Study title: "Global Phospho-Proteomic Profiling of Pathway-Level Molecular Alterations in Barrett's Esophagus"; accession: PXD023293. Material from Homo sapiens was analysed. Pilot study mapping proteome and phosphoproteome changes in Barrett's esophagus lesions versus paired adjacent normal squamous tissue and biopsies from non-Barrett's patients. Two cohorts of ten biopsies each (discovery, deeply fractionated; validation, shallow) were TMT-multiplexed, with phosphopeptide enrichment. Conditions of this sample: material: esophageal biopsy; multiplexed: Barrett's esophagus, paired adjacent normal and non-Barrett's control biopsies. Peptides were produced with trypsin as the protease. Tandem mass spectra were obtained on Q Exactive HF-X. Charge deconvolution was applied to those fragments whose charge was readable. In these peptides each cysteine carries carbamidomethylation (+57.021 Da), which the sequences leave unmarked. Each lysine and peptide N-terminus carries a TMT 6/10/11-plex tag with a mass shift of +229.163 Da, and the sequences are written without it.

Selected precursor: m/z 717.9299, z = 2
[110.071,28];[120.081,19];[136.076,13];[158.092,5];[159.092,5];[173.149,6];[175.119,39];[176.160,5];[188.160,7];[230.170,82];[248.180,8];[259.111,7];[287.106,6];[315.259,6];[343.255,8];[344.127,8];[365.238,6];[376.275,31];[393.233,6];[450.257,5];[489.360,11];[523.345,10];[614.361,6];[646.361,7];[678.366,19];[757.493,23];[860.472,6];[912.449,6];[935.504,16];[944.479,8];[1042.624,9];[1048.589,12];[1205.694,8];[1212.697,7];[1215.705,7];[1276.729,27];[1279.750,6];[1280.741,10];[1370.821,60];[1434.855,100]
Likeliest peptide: YGLDLSGLLVR [0.99]
Molecular formula: C63[13C]4H112N15[15N]O18
Bond coverage: 6 of 10
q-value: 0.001
Protein's organism: Homo sapiens
Neutral mass: 1433.845 Da
Ions assigned: precursor = 1434.855 | cleaved tag = 230.170 | y1 = 175.119 | y7 = 757.493 | b4 = 678.366 | b7 = 935.504 | Y immonium = 136.076 | b8 = 1048.589 | y10 = 1042.624 | b6-H2O = 860.472 | a1 = 365.238 | b1 = 393.233 | y1-NH3 = 158.092 | b2 = 450.257